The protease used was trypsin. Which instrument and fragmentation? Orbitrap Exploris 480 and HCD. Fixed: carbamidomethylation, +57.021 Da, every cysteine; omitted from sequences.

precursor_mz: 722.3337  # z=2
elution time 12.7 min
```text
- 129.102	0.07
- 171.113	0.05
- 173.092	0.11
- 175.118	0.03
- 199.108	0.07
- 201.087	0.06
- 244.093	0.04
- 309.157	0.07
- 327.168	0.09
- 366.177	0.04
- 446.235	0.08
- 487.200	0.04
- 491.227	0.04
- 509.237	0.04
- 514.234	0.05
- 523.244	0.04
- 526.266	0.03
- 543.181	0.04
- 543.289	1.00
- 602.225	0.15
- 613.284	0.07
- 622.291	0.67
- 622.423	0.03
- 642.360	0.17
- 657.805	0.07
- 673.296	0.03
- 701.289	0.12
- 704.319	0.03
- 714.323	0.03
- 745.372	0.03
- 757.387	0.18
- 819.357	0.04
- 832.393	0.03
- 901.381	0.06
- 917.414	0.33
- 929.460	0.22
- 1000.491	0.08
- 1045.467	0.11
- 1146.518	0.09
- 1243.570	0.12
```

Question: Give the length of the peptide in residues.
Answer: 13 amino acid residues.

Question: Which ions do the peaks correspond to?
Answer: 175.118 is y1 +R, 446.235 is y4 +PSS, 543.289 is y5 +P, 642.360 is y6 +V, 757.387 is y7 +D, 917.414 is y8 +C, 1045.467 is y9 +Q, 523.244 is y9 2+, 1146.518 is y10 +T, 1243.570 is y11 +P, 622.291 is y11 2+, 657.805 is y12 2+ +A, 201.087 is b2 +EA, 901.381 is b8, 526.266 is y5-NH3, 514.234 is y9-H2O 2+, 613.284 is y11-H2O 2+, 509.237 is b5-H2O, 173.092 is a2, 171.113 is internal-PT-CO, 199.108 is internal-PT, 309.157 is internal-PTQ-H2O, 327.168 is internal-PTQ, 487.200 is internal-PTQC, 602.225 is internal-PTQCD, 701.289 is internal-PTQCDV

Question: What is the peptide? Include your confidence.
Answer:
  EAPTQCDVPPSSR (high)

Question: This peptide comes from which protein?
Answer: Lysosomal alpha-glucosidase (Gaa, P70699), residues 77 to 89.

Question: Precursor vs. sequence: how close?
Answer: The calculated value is m/z 722.3303, and the resulting error is +4.7 ppm.